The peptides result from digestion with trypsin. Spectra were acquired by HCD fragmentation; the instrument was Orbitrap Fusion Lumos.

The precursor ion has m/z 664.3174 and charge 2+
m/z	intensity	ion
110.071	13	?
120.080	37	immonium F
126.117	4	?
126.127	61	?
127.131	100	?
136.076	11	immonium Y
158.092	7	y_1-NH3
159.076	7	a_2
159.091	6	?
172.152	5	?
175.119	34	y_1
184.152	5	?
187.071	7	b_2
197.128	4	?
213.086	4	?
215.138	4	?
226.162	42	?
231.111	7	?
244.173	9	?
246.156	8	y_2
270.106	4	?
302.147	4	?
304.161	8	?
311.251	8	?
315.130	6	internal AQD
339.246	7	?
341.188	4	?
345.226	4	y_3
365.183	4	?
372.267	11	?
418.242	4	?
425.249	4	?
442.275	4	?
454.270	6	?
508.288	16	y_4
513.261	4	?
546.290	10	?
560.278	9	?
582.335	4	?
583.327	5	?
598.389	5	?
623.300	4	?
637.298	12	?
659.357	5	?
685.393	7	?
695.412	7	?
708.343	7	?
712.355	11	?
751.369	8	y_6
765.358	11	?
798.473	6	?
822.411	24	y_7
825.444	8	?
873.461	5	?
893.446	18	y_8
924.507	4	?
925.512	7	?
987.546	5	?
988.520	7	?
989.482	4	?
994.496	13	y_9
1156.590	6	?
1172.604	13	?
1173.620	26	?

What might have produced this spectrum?
DAFTAAQDYVAR (confident)

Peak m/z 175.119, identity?
Assignment for m/z 175.119: y_1, i.e. the last residue (R), charge 1+.